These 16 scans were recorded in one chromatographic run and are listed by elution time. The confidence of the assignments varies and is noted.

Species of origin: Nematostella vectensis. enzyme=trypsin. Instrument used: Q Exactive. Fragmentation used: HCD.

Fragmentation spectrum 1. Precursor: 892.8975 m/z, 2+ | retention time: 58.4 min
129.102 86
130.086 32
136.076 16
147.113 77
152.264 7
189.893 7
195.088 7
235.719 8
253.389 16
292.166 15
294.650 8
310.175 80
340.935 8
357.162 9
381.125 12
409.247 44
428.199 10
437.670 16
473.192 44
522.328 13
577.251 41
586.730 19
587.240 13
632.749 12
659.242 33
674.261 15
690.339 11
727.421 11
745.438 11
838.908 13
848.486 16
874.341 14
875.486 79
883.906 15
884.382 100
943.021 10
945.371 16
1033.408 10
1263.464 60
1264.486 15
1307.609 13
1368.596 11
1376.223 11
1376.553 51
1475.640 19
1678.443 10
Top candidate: none found

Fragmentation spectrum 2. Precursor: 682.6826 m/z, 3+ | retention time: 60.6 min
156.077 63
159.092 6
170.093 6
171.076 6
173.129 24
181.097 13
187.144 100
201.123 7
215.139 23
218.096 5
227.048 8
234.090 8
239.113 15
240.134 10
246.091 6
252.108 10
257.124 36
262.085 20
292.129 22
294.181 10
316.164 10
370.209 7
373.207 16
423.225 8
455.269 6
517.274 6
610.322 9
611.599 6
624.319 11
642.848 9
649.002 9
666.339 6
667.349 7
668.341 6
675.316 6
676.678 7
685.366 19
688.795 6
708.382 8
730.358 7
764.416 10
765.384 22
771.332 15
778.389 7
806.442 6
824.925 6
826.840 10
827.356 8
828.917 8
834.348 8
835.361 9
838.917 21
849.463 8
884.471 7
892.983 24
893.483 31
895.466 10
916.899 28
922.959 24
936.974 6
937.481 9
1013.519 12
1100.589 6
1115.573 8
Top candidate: TC[+57.0215]SGLARPIGPHNPAFITH
Estimated probability: 99%
Molecular formula: C90H140N28O25S
Precursor error: -0.3 ppm
Specificity: one end was not made by the enzyme
What each peak is: 156.077 (y1) | 234.090 (a2) | 239.113 (y2-H2O) | 257.124 (y2) | 262.085 (b2) | 316.164 (internal-PAF) | 370.209 (y3) | 517.274 (y4) | 624.319 (b12++) | 649.002 (y18+++) | 667.349 (y6-H2O) | 676.678 (p-H2O+++) | 685.366 (y6) | 764.416 (y14++) | 765.384 (b15++) | 838.917 (b16++) | 849.463 (y16++) | 884.471 (y17-NH3++) | 892.983 (y17++) | 893.483 (y17++ isotope) | 895.466 (b17++) | 936.974 (b18-H2O++) | 937.481 (b18-NH3++) | 1013.519 (b10)

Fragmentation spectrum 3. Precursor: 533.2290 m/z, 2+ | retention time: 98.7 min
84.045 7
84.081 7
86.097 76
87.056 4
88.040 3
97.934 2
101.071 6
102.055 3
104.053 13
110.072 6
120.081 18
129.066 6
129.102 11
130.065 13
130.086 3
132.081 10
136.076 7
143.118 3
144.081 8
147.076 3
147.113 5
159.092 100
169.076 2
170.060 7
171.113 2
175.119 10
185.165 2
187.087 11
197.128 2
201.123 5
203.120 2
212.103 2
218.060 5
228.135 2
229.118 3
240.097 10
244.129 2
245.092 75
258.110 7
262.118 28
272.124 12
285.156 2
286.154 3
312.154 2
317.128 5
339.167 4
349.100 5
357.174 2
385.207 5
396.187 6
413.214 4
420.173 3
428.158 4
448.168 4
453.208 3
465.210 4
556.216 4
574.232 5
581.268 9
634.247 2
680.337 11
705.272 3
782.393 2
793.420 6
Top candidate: EQVGC[+57.0215]MVWG
Estimated probability: 75%
What each peak is: 84.045 (imm(E-H2O)) | 101.071 (imm(Q)) | 102.055 (a1) | 104.053 (imm(M)) | 159.092 (imm(W)) | 240.097 (b2-H2O) | 258.110 (b2) | 262.118 (y2) | 285.156 (internal-QVG) | 317.128 (internal-VGC[+57.0215]) | 339.167 (b3-H2O) | 349.100 (internal-GC[+57.0215]M) | 357.174 (b3) | 396.187 (b4-H2O) | 448.168 (internal-VGC[+57.0215]M) | 556.216 (b5-H2O) | 574.232 (b5) | 705.272 (b6)

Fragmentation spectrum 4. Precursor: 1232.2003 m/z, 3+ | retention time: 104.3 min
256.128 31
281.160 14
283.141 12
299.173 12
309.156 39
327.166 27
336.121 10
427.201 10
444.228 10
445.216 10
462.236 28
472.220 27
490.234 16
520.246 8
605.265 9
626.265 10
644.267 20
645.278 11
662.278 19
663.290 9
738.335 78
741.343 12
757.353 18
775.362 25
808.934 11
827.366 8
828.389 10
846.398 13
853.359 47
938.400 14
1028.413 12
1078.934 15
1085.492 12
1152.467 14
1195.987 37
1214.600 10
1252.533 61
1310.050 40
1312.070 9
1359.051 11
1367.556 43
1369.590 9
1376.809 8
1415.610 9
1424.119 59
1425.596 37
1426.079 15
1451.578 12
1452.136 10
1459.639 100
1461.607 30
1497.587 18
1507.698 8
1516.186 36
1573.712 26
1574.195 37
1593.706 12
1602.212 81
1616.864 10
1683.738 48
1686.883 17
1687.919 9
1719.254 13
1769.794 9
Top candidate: GPTAYGDIALDDISFTGC[+57.0215]NARPGTC[+57.0215]NDDQFQC[+57.0215]R as its M+2 isotope
Estimated probability: 99%
Molecular formula: C152H230N46O56S3
What each peak is: 256.128 (b3) | 299.173 (a4) | 309.156 (b4-H2O) | 327.166 (b4) | 336.121 (internal-YGD) | 462.236 (a5) | 472.220 (b5-H2O) | 490.234 (b5) | 644.267 (b7-H2O) | 662.278 (b7) | 738.335 (y5) | 757.353 (b8-H2O) | 775.362 (b8) | 828.389 (b9-H2O) | 846.398 (b9) | 853.359 (y6) | 1028.413 (y17++) | 1078.934 (y18++) | 1152.467 (y19++) | 1195.987 (y20++) | 1252.533 (y21++) | 1310.050 (y22++) | 1359.051 (y23-NH3++) | 1367.556 (y23++) | 1415.610 (y24-NH3++) | 1424.119 (y24++) | 1459.639 (y25++) | 1497.587 (y12) | 1516.186 (y26++) | 1602.212 (y28++) | 1683.738 (y29++) | 1719.254 (y30++)

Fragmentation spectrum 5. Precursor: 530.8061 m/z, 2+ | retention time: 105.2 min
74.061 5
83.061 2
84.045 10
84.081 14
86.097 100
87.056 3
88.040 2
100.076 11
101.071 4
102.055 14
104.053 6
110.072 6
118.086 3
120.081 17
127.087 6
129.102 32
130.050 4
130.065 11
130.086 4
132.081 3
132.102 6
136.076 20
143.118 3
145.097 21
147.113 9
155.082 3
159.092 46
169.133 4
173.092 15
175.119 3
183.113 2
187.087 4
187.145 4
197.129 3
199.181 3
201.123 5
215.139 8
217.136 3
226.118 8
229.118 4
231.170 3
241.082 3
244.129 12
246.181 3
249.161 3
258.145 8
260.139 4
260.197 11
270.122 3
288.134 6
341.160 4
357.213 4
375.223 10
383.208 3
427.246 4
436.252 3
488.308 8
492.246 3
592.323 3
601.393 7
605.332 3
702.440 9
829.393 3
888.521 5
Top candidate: ATWTLIDKL
Estimated probability: 99%
Molecular formula: C50H81N11O14
Precursor error: +1.1 ppm
Specificity: one end was not made by the enzyme
What each peak is: 74.061 (imm(T)) | 84.081 (imm(K-NH3)) | 86.097 (imm(L/I)) | 88.040 (imm(D)) | 132.102 (y1) | 145.097 (a2) | 155.082 (b2-H2O) | 159.092 (imm(W)) | 173.092 (b2) | 187.145 (internal-TL-CO) | 197.129 (internal-TL-H2O) | 201.123 (internal-ID-CO) | 215.139 (internal-TL) | 229.118 (internal-ID) | 244.129 (internal-DK) | 260.139 (internal-TW-CO) | 260.197 (y2) | 270.122 (internal-TW-H2O) | 288.134 (internal-TW) | 341.160 (b3-H2O) | 357.213 (y3-H2O) | 375.223 (y3) | 436.252 (y7-NH3++) | 488.308 (y4) | 601.393 (y5) | 702.440 (y6) | 888.521 (y7)

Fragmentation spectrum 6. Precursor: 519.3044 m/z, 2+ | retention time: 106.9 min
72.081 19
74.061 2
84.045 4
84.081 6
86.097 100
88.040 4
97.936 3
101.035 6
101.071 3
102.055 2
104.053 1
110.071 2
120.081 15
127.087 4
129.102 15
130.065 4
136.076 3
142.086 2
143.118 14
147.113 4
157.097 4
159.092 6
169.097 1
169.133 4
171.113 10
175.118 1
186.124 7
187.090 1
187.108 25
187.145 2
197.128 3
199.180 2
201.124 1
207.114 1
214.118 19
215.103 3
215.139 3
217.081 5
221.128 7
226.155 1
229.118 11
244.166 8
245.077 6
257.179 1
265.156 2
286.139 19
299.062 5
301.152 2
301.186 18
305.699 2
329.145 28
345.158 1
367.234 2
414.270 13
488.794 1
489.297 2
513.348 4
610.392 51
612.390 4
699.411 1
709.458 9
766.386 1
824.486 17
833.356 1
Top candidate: [+43.0058]-GLDVPVLGPK
Estimated probability: 85%
Molecular formula: C47H80N12O14
Precursor error: +2.5 ppm
What each peak is: 72.081 (imm(V)) | 84.081 (imm(K-NH3)) | 86.097 (imm(L/I)) | 88.040 (imm(D)) | 101.035 (b1) | 129.102 (y1-H2O) | 143.118 (internal-LG-CO) | 147.113 (y1) | 169.133 (internal-VP-CO) | 171.113 (internal-LG) | 186.124 (a2) | 187.108 (internal-DV-CO) | 197.128 (internal-VP) | 201.124 (internal-LD-CO) | 214.118 (b2) | 215.103 (internal-DV) | 226.155 (y2-H2O) | 229.118 (internal-LD) | 244.166 (y2) | 301.152 (a3) | 301.186 (y3) | 305.699 (y6++) | 329.145 (b3) | 367.234 (internal-PVLG) | 414.270 (y4) | 610.392 (y6) | 709.458 (y7) | 824.486 (y8)

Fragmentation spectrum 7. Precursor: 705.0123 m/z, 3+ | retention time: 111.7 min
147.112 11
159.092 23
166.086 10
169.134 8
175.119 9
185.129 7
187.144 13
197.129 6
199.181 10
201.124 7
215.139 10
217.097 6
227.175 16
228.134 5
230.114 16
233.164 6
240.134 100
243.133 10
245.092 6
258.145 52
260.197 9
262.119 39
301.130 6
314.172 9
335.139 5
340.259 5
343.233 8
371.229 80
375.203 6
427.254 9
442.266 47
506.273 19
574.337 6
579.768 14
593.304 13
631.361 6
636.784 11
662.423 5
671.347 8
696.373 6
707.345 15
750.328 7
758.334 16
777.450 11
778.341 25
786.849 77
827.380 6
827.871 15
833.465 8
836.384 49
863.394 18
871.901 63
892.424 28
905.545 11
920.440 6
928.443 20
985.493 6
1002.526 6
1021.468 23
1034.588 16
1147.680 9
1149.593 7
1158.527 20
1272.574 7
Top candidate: [+43.0058]-TLLAVGGWNHENANSPFSR
Estimated probability: 90%
Molecular formula: C92H137N29O29
Precursor error: +0.6 ppm
What each peak is: 159.092 (imm(W)) | 175.119 (y1) | 185.129 (internal-LA) | 199.181 (internal-LL-CO) | 227.175 (internal-LL) | 228.134 (internal-AVG) | 240.134 (b2-H2O) | 258.145 (b2) | 301.130 (internal-WN) | 343.233 (a3) | 371.229 (b3) | 442.266 (b4) | 506.273 (y4) | 579.768 (y10++) | 593.304 (y5) | 636.784 (y11++) | 707.345 (y6) | 758.334 (y13++) | 778.341 (y14-NH3++) | 786.849 (y14++) | 827.380 (y15-H2O++) | 827.871 (y15-NH3++) | 836.384 (y15++) | 863.394 (y16-NH3++) | 871.901 (y16++) | 892.424 (y8) | 928.443 (y17++) | 1021.468 (y9) | 1158.527 (y10) | 1272.574 (y11)

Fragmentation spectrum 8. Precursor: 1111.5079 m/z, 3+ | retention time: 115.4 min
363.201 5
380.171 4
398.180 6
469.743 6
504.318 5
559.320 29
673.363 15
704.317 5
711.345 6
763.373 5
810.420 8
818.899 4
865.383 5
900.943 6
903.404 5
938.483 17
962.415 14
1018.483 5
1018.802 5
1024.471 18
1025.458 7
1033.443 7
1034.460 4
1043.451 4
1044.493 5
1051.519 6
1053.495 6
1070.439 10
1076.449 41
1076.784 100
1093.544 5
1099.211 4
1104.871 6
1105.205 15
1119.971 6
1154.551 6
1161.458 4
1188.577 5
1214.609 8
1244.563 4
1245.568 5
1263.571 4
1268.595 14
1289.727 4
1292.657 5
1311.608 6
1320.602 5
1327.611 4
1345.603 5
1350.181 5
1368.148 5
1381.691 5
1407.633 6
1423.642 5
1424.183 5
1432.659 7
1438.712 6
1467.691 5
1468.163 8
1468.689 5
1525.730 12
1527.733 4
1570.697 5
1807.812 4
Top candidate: YPHAELMDTWTWFQSGINTDGAHNPVTSR as its M+1 isotope
Estimated probability: 75%
Other candidates: YPHAELMDTWTWFQ[+0.9840]SGINTDGAHNPVTSR 25%
The 1 Da shift has two readings: isotope or deamidation.
What each peak is (first sequence): 363.201 (y3) | 380.171 (b3-H2O) | 398.180 (b3) | 469.743 (y9++) | 559.320 (y5) | 673.363 (y6) | 711.345 (b6) | 763.373 (y15++) | 810.420 (y7) | 818.899 (y16-NH3++) | 900.943 (y17++) | 938.483 (y9) | 1024.471 (y27+++) | 1044.493 (y19++) | 1053.495 (y10) | 1154.551 (y11) | 1244.563 (b10) | 1245.568 (y22++) | 1268.595 (y12) | 1345.603 (b11) | 1381.691 (y13) | 1423.642 (y25-NH3++) | 1438.712 (y14) | 1467.691 (y26++) | 1525.730 (y15) | 1570.697 (b28-NH3++)

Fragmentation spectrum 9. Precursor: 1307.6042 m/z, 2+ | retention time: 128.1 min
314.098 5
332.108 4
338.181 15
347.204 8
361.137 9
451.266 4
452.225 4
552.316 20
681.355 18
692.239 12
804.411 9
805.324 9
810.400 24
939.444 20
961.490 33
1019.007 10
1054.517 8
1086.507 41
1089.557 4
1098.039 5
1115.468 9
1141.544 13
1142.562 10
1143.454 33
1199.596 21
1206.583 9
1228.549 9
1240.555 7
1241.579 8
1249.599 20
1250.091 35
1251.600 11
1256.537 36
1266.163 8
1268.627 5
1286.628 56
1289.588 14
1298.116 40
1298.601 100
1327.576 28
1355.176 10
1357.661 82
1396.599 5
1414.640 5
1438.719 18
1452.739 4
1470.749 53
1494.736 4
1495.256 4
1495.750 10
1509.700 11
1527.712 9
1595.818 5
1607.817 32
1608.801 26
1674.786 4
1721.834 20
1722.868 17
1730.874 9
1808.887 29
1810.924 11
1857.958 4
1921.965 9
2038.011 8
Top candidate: DSESSADLSNHLASLFEEETLYR as its M+1 isotope
Estimated probability: 99%
Molecular formula: C111H169N29O44
What each peak is: 314.098 (b3-H2O) | 332.108 (b3) | 338.181 (y2) | 361.137 (internal-SSAD) | 451.266 (y3) | 452.225 (internal-LSNH) | 552.316 (y4) | 681.355 (y5) | 692.239 (b7) | 804.411 (y13++) | 805.324 (b8) | 810.400 (y6) | 939.444 (y7) | 961.490 (y16++) | 1019.007 (y17++) | 1054.517 (y18++) | 1086.507 (y8) | 1098.039 (y19++) | 1115.468 (a11) | 1141.544 (y20++) | 1143.454 (b11) | 1199.596 (y9) | 1228.549 (a12) | 1249.599 (y22++) | 1250.091 (y22++ isotope) | 1256.537 (b12) | 1268.627 (y10-H2O) | 1286.628 (y10) | 1298.116 (p-H2O++) | 1298.601 (p-NH3++) | 1327.576 (b13) | 1357.661 (y11) | 1396.599 (b14-H2O) | 1452.739 (y12-H2O) | 1470.749 (y12) | 1509.700 (b15-H2O) | 1527.712 (b15) | 1607.817 (y13) | 1674.786 (b16) | 1721.834 (y14) | 1808.887 (y15) | 1921.965 (y16)

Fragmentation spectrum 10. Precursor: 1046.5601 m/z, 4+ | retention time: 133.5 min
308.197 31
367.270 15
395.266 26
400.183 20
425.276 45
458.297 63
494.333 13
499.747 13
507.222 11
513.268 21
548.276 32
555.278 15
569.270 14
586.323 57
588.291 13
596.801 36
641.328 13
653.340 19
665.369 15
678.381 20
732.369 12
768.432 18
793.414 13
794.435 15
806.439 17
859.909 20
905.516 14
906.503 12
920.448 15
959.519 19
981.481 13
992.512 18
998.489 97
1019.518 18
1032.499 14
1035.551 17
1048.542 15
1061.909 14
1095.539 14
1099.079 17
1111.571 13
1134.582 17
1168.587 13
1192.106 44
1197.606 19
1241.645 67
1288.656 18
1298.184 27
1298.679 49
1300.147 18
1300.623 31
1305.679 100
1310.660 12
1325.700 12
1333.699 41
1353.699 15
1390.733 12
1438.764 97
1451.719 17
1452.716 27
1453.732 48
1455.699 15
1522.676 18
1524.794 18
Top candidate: AAQELQKNDPPIPLAIVDATIESELAQKYEVQGYPTLK as its M+2 isotope
Estimated probability: 99%
Molecular formula: C188H302N46O61
What each peak is: 308.197 (internal-PPI) | 395.266 (internal-IPLA) | 400.183 (b4) | 458.297 (y4) | 494.333 (internal-PLAIV) | 499.747 (b9++) | 513.268 (b5) | 548.276 (b10++) | 588.291 (b11-NH3++) | 596.801 (b11++) | 641.328 (b6) | 653.340 (b12++) | 678.381 (y6) | 806.439 (y7) | 905.516 (y8) | 959.519 (y26+++) | 998.489 (b9) | 1048.542 (y18++) | 1061.909 (y29+++) | 1095.539 (b10) | 1099.079 (y19++) | 1134.582 (y20++) | 1192.106 (y21++) | 1197.606 (y10) | 1241.645 (y22++) | 1288.656 (b12-NH3) | 1298.184 (y23++) | 1298.679 (y23++ isotope) | 1305.679 (b12) | 1325.700 (y11) | 1333.699 (y24++) | 1438.764 (y26++) | 1524.794 (y13)

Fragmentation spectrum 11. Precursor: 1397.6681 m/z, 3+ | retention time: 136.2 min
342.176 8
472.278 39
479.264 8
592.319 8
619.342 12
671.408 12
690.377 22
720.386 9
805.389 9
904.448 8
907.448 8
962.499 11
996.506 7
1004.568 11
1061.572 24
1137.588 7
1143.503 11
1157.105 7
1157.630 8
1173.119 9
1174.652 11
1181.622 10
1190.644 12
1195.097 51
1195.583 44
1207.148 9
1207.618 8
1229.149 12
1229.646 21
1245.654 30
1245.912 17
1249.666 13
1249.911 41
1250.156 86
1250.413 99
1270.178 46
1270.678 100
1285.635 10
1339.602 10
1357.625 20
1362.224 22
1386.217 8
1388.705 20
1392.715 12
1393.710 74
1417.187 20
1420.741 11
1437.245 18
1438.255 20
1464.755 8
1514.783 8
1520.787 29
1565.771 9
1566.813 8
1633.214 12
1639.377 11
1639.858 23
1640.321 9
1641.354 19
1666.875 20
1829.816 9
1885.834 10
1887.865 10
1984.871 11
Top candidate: AYDADEPNPAVTIPDMTPPDVTQSVTAPDATYGVAFPDLK as its M+1 isotope
Estimated probability: 90%
Molecular formula: C186H281N43O65S
What each peak is: 472.278 (y4) | 479.264 (internal-PNPAV) | 619.342 (y5) | 690.377 (y6) | 1137.588 (y22-H2O++) | 1143.503 (b11) | 1181.622 (y11) | 1195.097 (y23++) | 1339.602 (b13-H2O) | 1357.625 (b13) | 1393.710 (y13) | 1417.187 (y27++) | 1464.755 (y14) | 1565.771 (y15)

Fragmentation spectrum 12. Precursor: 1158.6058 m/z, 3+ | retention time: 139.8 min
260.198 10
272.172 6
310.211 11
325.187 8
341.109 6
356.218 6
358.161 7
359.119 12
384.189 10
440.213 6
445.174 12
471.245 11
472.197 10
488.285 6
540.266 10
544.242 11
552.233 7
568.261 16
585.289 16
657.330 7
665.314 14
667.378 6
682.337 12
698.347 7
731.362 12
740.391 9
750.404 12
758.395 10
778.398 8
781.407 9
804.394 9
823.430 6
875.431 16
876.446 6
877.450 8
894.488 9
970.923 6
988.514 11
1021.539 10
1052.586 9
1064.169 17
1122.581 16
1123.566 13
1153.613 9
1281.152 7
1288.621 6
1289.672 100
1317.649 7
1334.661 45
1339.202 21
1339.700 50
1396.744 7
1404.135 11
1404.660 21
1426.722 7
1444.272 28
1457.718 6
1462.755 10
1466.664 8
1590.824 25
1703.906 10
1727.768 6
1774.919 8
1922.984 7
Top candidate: IIEDNPIVPTMDVLFAIGAKPDTPTSTFNNIK as its M+2 isotope
Estimated probability: 99%
Molecular formula: C157H251N37O49S
What each peak is: 260.198 (y2) | 310.211 (internal-PIV) | 325.187 (internal-NPI) | 341.109 (internal-EDN-H2O) | 356.218 (b3) | 358.161 (internal-IED) | 359.119 (internal-EDN) | 440.213 (internal-DNPI) | 445.174 (internal-PTMD) | 471.245 (b4) | 488.285 (y4) | 544.242 (internal-PTMDV) | 568.261 (b5-NH3) | 585.289 (b5) | 657.330 (internal-PTMDVL) | 665.314 (b6-NH3) | 682.337 (b6) | 758.395 (y14-H2O++) | 778.398 (b7-NH3) | 823.430 (y7) | 894.488 (b8) | 1021.539 (y9) | 1122.581 (y10) | 1281.152 (y24-NH3++) | 1289.672 (y24++) | 1317.649 (y12-NH3) | 1334.661 (y12) | 1339.202 (y25++) | 1339.700 (y25++ isotope) | 1444.272 (y27++) | 1462.755 (y13) | 1590.824 (y15) | 1703.906 (y16) | 1774.919 (y17)

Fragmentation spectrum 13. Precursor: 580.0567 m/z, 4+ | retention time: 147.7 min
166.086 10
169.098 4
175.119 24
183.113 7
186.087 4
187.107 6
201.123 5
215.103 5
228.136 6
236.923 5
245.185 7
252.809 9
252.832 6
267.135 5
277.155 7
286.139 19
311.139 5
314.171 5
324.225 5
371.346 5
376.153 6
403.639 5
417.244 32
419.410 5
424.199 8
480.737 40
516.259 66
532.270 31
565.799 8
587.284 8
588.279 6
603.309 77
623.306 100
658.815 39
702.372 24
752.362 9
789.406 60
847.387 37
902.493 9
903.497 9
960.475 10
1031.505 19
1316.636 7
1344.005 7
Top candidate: C[+39.9949]HRPLAEIAVDAVLSVADLER
Estimated probability: 65%
What each peak is: 169.098 (internal-SV-H2O) | 175.119 (y1) | 183.113 (internal-LS-H2O) | 187.107 (internal-SV) | 201.123 (internal-LS) | 215.103 (internal-VD) | 286.139 (internal-AVD) | 314.171 (internal-LAE) | 417.244 (y3) | 424.199 (b7++) | 480.737 (b8++) | 516.259 (b9++) | 532.270 (y4) | 565.799 (b10++) | 603.309 (y5) | 623.306 (b11++) | 658.815 (b12++) | 702.372 (y6) | 789.406 (y7) | 847.387 (b7) | 902.493 (y8) | 903.497 (y8 isotope) | 960.475 (b8) | 1031.505 (b9) | 1316.636 (b12)

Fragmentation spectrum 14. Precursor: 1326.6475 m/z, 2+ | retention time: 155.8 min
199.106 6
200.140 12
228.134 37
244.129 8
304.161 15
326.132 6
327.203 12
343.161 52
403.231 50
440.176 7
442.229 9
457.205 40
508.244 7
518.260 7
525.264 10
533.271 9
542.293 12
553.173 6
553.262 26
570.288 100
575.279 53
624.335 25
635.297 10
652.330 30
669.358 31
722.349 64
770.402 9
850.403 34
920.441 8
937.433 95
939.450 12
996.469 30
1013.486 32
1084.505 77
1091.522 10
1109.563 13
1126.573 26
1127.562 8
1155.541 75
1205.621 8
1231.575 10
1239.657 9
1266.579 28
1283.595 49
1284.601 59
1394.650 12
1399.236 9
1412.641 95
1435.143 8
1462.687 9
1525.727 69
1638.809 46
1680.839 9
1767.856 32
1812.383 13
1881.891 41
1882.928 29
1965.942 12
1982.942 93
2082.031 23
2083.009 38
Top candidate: NLDNLVTNELLEQAFSQFGDVER as its M+1 isotope
Estimated probability: 99%
Molecular formula: C115H179N31O41
What each peak is: 200.140 (a2) | 228.134 (b2) | 304.161 (y2) | 326.132 (b3-NH3) | 327.203 (internal-NLV) | 343.161 (b3) | 403.231 (y3) | 440.176 (b4-NH3) | 442.229 (internal-DNLV) | 457.205 (b4) | 518.260 (y4) | 542.293 (a5) | 553.262 (b5-NH3) | 570.288 (b5) | 575.279 (y5) | 652.330 (b6-NH3) | 669.358 (b6) | 722.349 (y6) | 770.402 (b7) | 850.403 (y7) | 937.433 (y8) | 996.469 (b9-NH3) | 1013.486 (b9) | 1084.505 (y9) | 1126.573 (b10) | 1155.541 (y10) | 1239.657 (b11) | 1266.579 (y11-NH3) | 1283.595 (y11) | 1284.601 (y11 isotope) | 1412.641 (y12) | 1525.727 (y13) | 1638.809 (y14) | 1767.856 (y15) | 1881.891 (y16) | 1982.942 (y17)

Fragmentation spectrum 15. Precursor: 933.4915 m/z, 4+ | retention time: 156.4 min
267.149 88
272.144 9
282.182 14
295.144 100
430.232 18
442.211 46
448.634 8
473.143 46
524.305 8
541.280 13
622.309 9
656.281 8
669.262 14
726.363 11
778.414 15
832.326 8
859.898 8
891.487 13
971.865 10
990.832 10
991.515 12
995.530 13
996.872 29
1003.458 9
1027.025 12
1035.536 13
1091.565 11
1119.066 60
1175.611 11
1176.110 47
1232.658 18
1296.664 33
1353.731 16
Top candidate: FFFVSDPALLEILGQASDSHTIQAHLLGVFDNVK as its M+2 isotope
Estimated probability: 90%
Molecular formula: C173H262N42O50
What each peak is: 267.149 (a2) | 282.182 (internal-PAL) | 295.144 (b2) | 442.211 (b3) | 524.305 (internal-PALLE) | 541.280 (b4) | 622.309 (y5) | 778.414 (y7) | 891.487 (y8) | 1119.066 (y21++) | 1175.611 (y22++) | 1176.110 (y22++ isotope) | 1296.664 (y24++)

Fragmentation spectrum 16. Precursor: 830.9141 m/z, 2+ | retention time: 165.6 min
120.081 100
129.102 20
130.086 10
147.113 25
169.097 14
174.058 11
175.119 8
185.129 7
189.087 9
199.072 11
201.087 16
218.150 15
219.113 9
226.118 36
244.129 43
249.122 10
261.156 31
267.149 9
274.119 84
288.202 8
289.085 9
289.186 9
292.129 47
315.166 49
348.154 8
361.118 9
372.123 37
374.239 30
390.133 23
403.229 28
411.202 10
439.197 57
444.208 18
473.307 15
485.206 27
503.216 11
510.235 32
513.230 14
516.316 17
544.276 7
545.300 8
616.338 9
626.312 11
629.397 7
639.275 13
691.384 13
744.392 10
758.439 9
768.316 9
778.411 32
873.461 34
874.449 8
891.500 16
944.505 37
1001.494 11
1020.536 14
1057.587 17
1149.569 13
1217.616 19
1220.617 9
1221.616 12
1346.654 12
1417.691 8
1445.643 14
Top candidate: [+43.0058]-SIAEC[+57.0215]LADELINAAK
Estimated probability: 90%
Molecular formula: C69H117N19O26S
Precursor error: -0.1 ppm
What each peak is: 129.102 (y1-H2O) | 130.086 (y1-NH3) | 147.113 (y1) | 218.150 (y2) | 226.118 (b2-H2O) | 244.129 (b2) | 289.186 (y3) | 315.166 (b3) | 361.118 (internal-AEC[+57.0215]) | 403.229 (y4) | 444.208 (b4) | 516.316 (y5) | 629.397 (y6) | 758.439 (y7) | 873.461 (y8) | 944.505 (y9) | 1057.587 (y10) | 1217.616 (y11) | 1346.654 (y12) | 1417.691 (y13)